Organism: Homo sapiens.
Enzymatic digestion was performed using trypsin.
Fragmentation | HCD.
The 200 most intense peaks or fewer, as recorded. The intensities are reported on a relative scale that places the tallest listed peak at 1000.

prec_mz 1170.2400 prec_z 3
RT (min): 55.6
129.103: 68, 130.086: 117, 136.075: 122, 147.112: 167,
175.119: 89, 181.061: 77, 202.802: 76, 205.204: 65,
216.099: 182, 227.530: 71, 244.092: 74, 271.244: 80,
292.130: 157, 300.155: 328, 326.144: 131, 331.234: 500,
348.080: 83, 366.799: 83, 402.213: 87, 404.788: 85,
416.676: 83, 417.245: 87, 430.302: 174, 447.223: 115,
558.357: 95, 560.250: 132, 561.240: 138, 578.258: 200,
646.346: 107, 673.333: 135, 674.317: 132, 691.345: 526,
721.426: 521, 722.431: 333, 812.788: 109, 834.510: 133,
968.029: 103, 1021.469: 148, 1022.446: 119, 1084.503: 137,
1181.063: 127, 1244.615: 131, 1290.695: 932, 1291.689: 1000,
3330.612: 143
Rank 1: SQYQALSQDPNSLSNLDQDLPNNMIYQVAIK selected as M+1 [0.30]; else SQYQALSQDPNSLSNLDQDLPN(deam)NMIYQVAIK [0.20]; else SQYQALSQDPNSLSNLDQDLPNN(deam)MIYQVAIK [0.15]; else SQYQALSQDPN(deam)SLSNLDQDLPNNMIYQVAIK [0.05]; else anything else [0.30]
Observed mass: 3507.698 Da (M+1 peak)
Marked peaks, assuming the first:
- 1291.689: y11 iso1
- 1290.695: y11
- 691.345: b6
- 721.426: y6
- 331.234: y3
- 722.431: y6 iso1
- 578.258: b5
- 216.099: b2
- 430.302: y4
- 147.112: y1
- 292.130: int. QY
- 1021.469: b9
- 561.240: b5-NH3
- 673.333: b6-H2O
- 834.510: y7
- 674.317: b6-NH3
- 560.250: b5-H2O
- 326.144: int. PNN
- 136.075: imm(Y)
- 130.086: y1-NH3
- 558.357: y5
- 244.092: int. QD
- 129.103: y1-H2O